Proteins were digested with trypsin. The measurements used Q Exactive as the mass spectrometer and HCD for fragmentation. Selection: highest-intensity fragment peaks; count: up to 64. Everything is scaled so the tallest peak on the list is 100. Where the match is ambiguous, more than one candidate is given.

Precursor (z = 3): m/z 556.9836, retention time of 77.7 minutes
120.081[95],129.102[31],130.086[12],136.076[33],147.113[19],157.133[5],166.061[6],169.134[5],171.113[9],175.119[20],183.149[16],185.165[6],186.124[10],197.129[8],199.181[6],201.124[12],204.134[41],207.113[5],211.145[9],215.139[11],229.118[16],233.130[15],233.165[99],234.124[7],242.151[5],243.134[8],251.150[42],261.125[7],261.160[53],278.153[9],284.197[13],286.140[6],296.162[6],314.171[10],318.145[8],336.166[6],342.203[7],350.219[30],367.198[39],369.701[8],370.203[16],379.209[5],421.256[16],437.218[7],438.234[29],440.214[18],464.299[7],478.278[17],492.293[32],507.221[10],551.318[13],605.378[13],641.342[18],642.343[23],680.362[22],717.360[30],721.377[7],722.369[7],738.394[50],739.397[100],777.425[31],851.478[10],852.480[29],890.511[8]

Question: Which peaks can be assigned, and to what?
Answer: 129.102 -> y(1)-18, 130.086 -> y(1)-17, 136.076 -> imm. Y, 147.113 -> y(1), 186.124 -> y(2)-18, 204.134 -> y(2), 242.151 -> internal-VAA, 251.150 -> b(2), 286.140 -> internal-LGD, 296.162 -> internal-EIA-18, 314.171 -> internal-EIA, 342.203 -> internal-LVE, 350.219 -> b(3), 367.198 -> y(3), 379.209 -> internal-HVAA, 421.256 -> b(4), 438.234 -> y(4), 464.299 -> a(5), 492.293 -> b(5), 551.318 -> y(5), 605.378 -> b(6), 680.362 -> y(6), 777.425 -> b(8), 890.511 -> b(9)

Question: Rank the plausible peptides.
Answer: LHVAALGDLVEIAYGK (prob. 0.99)

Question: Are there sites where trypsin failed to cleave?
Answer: The peptide contains none.

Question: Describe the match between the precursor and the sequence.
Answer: The deviation from the calculated m/z of 556.9822 is +2.6 ppm.

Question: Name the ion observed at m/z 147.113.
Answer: m/z 147.113 is due to y(1), that is, the last residue (K), charge 1+.